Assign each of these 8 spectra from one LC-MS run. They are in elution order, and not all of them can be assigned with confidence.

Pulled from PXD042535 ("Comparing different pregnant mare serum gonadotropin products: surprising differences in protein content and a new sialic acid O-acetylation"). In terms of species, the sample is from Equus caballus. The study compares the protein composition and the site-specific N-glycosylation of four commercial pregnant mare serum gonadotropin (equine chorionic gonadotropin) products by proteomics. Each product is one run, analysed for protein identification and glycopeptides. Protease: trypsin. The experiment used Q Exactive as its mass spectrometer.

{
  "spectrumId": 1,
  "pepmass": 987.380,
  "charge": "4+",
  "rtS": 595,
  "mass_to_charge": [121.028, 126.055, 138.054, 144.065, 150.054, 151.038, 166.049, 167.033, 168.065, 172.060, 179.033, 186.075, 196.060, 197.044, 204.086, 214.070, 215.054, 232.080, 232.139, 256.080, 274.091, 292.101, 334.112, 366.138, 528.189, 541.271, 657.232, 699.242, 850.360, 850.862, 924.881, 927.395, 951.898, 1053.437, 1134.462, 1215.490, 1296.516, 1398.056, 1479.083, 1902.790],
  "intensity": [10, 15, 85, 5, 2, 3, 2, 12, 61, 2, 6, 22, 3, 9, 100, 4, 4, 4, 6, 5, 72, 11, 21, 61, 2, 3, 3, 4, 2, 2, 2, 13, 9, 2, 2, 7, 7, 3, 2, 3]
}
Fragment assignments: 204.09 = oxonium HexNAc | 138.05 = oxonium HexNAc fragment | 274.09 = oxonium NeuAc-H2O | 168.07 = oxonium HexNAc-2H2O | 366.14 = oxonium HexHexNAc | 186.08 = oxonium HexNAc-H2O | 927.40 = y8 | 292.10 = oxonium NeuAc | 951.90 = Y1(2+) | 1296.52 = y12-H2O | 1215.49 = Y4(2+) | 232.14 = y2 | 144.07 = oxonium HexNAc fragment | 657.23 = oxonium HexHexNAcNeuAc | 1902.79 = Y1 | 541.27 = y5 | 1053.44 = Y2(2+) | 528.19 = oxonium Hex2HexNAc | 1134.46 = Y3(2+) | 850.86 = Y0(2+) 13C | 850.36 = Y0(2+)
Putative peptide: KPC(+57.02)N(+2245.80)ASDPEC(+57.02)PPDGR picked at isotope +1 [probable, 90%]
Formula: C153H245N29O87S2

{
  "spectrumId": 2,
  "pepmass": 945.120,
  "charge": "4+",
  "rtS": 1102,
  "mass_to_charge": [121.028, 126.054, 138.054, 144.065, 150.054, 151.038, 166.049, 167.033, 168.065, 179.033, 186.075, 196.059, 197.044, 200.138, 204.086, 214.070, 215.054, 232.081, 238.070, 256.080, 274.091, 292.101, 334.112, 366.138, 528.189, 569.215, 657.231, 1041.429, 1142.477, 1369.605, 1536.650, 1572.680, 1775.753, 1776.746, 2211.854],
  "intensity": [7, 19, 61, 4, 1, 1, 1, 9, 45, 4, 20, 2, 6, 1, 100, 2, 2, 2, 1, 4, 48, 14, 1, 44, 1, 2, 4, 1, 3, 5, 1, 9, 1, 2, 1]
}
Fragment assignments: none made
Putative peptide: not identified

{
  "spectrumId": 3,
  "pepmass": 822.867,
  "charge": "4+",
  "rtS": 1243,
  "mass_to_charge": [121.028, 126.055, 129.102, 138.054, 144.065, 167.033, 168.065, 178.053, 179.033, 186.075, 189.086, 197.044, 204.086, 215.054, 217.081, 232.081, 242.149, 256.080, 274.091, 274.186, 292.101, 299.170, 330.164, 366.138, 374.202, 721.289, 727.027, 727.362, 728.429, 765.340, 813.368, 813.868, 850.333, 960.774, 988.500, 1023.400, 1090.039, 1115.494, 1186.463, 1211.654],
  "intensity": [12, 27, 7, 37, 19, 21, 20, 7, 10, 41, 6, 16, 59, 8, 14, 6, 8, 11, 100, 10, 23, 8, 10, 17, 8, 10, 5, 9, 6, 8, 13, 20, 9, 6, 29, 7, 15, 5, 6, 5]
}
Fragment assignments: none made
Putative peptide: no reliable match

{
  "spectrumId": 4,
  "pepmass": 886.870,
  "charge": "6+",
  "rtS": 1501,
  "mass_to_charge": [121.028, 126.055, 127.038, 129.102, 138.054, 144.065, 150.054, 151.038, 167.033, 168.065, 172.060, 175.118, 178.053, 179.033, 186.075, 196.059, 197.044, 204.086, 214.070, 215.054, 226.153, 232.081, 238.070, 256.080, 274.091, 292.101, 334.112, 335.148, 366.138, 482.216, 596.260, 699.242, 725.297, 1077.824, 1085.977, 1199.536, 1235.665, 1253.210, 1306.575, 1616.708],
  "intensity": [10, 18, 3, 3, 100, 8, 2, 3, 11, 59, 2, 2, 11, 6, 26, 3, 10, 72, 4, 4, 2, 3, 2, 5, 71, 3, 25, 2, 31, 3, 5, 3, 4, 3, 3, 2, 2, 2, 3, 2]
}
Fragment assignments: none made
Putative peptide: no confident match

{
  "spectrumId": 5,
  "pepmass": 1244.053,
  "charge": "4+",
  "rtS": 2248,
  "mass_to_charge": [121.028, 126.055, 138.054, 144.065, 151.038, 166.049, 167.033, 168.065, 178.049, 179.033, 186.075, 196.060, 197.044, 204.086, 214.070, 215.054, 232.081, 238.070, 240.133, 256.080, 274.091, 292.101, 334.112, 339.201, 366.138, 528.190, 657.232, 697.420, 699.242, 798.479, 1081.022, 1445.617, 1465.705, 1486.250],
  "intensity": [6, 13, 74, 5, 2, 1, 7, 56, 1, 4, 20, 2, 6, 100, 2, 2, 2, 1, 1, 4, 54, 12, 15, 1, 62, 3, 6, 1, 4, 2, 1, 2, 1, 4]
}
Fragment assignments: none made
Putative peptide: no reliable match

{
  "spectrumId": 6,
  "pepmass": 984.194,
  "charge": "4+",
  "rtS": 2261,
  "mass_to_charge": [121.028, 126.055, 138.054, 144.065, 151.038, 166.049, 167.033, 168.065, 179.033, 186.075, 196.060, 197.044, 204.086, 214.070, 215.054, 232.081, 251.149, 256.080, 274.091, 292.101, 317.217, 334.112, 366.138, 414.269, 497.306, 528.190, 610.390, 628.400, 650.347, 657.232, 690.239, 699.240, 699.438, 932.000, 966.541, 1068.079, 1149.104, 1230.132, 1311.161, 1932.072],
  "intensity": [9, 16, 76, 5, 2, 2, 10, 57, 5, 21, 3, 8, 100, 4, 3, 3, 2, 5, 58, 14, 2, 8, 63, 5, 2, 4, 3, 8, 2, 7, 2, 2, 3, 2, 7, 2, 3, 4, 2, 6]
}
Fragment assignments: 204.09 = oxonium HexNAc | 138.05 = oxonium HexNAc fragment | 366.14 = oxonium HexHexNAc | 274.09 = oxonium NeuAc-H2O | 168.07 = oxonium HexNAc-2H2O | 186.08 = oxonium HexNAc-H2O | 292.10 = oxonium NeuAc | 966.54 = Y1(2+) | 657.23 = oxonium HexHexNAcNeuAc | 1932.07 = Y1 | 144.07 = oxonium HexNAc fragment | 414.27 = y4 | 528.19 = oxonium Hex2HexNAc | 1230.13 = Y4(2+) | 610.39 = y6 | 1149.10 = Y3(2+) | 1311.16 = Y5(2+) | 1068.08 = Y2(2+) | 317.22 = y3 | 251.15 = b2
Putative peptide: LHN(+2204.77)LSAELLQPVPGLK [probable, 90%]
Formula: C163H269N27O83
Source protein: Leucine rich alpha-2-glycoprotein 1 (LRG1, A0A9L0T558)

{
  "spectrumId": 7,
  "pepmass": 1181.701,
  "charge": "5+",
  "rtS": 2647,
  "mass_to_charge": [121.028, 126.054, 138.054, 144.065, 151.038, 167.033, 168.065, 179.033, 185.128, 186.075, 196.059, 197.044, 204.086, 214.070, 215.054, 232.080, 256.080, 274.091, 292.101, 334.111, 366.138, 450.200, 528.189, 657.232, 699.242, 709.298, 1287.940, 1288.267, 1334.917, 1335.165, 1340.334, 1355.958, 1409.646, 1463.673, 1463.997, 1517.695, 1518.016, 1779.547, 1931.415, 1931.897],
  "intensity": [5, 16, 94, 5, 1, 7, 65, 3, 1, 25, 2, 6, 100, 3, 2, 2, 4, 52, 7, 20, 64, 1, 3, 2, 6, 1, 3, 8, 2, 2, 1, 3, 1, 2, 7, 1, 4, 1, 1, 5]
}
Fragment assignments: none made
Putative peptide: unknown

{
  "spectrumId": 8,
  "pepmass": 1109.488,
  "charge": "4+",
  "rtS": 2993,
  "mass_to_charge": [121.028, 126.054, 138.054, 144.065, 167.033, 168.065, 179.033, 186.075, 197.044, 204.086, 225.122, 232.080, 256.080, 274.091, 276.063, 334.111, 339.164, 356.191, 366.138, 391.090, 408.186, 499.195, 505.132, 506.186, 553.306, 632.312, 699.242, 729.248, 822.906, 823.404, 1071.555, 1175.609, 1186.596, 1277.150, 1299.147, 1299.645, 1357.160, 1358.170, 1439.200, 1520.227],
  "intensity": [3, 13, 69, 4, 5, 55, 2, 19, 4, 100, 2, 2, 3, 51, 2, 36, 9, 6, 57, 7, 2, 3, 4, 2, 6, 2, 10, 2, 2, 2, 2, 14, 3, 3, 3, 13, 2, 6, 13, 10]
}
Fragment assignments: none made
Putative peptide: not identified